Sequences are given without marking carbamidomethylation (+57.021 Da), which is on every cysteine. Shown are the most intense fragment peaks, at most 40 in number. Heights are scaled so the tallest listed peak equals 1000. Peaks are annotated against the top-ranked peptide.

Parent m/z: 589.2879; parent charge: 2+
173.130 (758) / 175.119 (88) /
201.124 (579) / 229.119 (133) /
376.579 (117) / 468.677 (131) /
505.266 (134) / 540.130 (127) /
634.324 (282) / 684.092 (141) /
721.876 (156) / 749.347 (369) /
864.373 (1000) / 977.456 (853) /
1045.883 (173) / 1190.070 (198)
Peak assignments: 175.119 (y1+ +R), 505.266 (y5+), 634.324 (y6+ +E), 749.347 (y7+ +D), 864.373 (y8+ +D), 977.456 (y9+ +L), 201.124 (b2+ +SL), 173.130 (a2+), 229.119 (internal LD)
Putative peptide: SLLDDEAASTR - very high
Molecular formula: C47H80N14O21; Calculated monoisotopic mass: 1176.5622 Da; Error: -0.8 ppm; Intensity explained: 80%; Bond coverage: 6 of 10; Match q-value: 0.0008

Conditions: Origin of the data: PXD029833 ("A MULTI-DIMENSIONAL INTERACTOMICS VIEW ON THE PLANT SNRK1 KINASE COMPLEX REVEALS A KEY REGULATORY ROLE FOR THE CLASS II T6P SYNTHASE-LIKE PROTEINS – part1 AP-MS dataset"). The sample analysed here came from Arabidopsis thaliana. The digestion used trypsin.